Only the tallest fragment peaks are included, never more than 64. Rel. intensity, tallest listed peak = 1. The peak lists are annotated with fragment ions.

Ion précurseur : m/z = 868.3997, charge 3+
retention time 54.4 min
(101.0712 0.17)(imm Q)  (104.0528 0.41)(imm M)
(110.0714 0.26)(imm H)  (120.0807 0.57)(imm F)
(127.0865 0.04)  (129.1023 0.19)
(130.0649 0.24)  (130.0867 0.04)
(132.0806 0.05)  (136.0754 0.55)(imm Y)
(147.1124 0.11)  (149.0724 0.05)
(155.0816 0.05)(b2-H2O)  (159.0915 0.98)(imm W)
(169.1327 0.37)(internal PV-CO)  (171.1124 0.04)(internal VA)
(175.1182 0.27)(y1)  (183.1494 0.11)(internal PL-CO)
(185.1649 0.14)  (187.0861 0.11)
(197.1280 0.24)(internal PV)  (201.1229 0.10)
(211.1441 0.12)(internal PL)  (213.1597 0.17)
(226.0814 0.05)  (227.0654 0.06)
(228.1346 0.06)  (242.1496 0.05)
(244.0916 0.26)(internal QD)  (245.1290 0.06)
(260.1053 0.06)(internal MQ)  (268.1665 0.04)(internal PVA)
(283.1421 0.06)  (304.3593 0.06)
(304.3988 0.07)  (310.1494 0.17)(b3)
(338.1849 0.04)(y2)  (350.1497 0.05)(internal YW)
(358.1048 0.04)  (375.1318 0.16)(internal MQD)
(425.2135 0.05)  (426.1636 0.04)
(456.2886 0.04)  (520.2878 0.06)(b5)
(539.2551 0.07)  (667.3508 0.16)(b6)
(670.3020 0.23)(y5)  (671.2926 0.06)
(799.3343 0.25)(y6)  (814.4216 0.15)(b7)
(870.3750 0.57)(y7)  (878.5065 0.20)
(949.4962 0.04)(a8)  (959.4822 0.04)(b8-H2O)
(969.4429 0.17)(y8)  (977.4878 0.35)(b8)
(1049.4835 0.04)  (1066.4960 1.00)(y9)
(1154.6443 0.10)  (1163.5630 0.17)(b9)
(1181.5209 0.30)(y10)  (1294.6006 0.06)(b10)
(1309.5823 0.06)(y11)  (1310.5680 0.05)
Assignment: ATHPLFFYWMQDPVAEM[+15.9949]NAYR
Confidence: near certain, 99%
Molecular formula: C121H167N29O32S2 | Precursor error: -0.0 ppm | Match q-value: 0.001 | Source protein: Protein S-acyltransferase (PCOR1329_LOCUS32116, A0ABN9SSH9) | Stretches of unproven order: A1-H3, P4-L5, M17-A19

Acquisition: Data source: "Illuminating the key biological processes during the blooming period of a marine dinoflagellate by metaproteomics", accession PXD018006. The sample was prepared from Prorocentrum donghaiense. Recorded for this sample: material: cells (field phytoplankton); setting: coastal sea, dinoflagellate bloom area; extract: tryptic peptides, high-pH reversed-phase fraction. The sample was digested using trypsin. Tandem mass spectra were obtained on Q Exactive HF by means of HCD fragmentation.